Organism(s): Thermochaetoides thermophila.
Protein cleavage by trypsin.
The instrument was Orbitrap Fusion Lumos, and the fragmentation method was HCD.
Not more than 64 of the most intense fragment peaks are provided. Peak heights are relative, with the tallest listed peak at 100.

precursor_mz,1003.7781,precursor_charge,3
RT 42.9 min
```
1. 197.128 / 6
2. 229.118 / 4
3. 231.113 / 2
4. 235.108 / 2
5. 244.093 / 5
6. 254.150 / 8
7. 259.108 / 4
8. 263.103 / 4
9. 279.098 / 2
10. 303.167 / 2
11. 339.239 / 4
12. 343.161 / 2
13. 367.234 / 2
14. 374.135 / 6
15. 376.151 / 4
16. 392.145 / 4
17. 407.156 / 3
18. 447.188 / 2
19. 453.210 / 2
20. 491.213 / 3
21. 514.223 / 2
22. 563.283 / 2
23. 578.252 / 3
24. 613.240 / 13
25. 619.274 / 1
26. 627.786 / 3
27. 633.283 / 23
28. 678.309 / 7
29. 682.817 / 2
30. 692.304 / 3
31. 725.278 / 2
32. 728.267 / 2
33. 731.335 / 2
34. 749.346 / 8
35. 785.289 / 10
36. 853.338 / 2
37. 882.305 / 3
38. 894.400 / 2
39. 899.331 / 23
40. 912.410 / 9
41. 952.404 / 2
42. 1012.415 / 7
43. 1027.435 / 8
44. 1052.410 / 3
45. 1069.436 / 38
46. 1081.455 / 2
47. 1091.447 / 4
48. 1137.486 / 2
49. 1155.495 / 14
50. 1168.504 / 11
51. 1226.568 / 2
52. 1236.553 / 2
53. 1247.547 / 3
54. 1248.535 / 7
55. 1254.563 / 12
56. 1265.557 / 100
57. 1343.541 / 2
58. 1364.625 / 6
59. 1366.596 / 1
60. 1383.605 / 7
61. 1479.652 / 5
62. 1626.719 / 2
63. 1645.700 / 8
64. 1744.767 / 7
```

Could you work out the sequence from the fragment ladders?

At charge 3+, a precursor m/z of 1003.7781 gives a neutral mass of 3008.312 Da.

y fragments, read from the C-terminus, starting with one water and one proton (19.018):
y? 453.210: +434.192 = a stretch that the mass alone does not identify
y? 613.240: +160.030 = C(+57.02)
y? 728.267: +115.027 = D
y? 785.289: +57.022 = G
y? 899.331: +114.042 = N
y? 1012.415: +113.084 = L/I
y? 1069.436: +57.021 = G
y? 1168.504: +99.068 = V
y? 1265.557: +97.053 = P
y? 1364.625: +99.068 = V
y? 1479.652: +115.027 = D
y? 1626.719: +147.067 = F
Remainder from the last y ion to MH+: 1382.60 = a stretch that the mass alone does not identify

For the b series, read from the N-terminus and start from a proton (1.007):
b? 303.167: +302.160 = a stretch that the mass alone does not identify
b? 563.283: +260.116 = a gap that fits L/I + M(+15.99), or P + Y (order open)
b? 678.309: +115.026 = D
b? 749.346: +71.037 = A
b? 912.410: +163.064 = Y
b? 1027.435: +115.025 = D
b? 1155.495: +128.060 = Q
b? 1254.563: +99.068 = V
b? 1383.605: +129.042 = E
b? 1645.700: +262.095 = a gap that fits D + F, or M + M (order open)
b? 1744.767: +99.067 = V

Reading, N- to C-terminus: [gap 302.160][gap 260.116]DAYDQVEFDVPVGLNGDC[+57.0215][gap 434.192] (unresolved stretches are given as masses). Mass does not tell L from I, so L stands for either.

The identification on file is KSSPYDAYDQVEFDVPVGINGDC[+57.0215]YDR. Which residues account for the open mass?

KSS accounts for the 302.160 gap (calc. 302.159).
PY accounts for the 260.116 gap (calc. 260.116).
YDR accounts for the 434.192 gap (calc. 434.191).
Total: 3008.313 Da calculated, 3008.312 Da from the precursor.

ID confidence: 0.99
What each peak is:
197.128  internal VP
229.118  internal VE
235.108  internal AY
244.093  internal DQ
254.150  internal PVG
263.103  internal FD
279.098  internal YD
303.167  b3
343.161  internal DQV
367.234  internal PVGI
374.135  internal EFD-H2O
376.151  internal PYD
392.145  internal EFD
407.156  internal YDQ
447.188  internal PYDA
453.210  y3
491.213  internal VEFD
514.223  b9^2+
563.283  b5
578.252  b10^2+
613.240  y4
619.274  b11-NH3^2+
627.786  b11^2+
633.283  y11^2+
678.309  b6
682.817  y12^2+
692.304  b12^2+
725.278  internal PYDAYD
728.267  y5
731.335  b7-H2O
749.346  b7
785.289  y6
882.305  y7-NH3
894.400  b8-H2O
899.331  y7
912.410  b8
1012.415  y8
1027.435  b9
1052.410  y9-NH3
1069.436  y9
1137.486  b10-H2O
1155.495  b10
1168.504  y10
1226.568  a11
1236.553  b11-H2O
1247.547  y11-H2O
1248.535  y11-NH3
1254.563  b11
1265.557  y11
1364.625  y12
1383.605  b12
1479.652  y13
1626.719  y14
1645.700  b14
1744.767  b15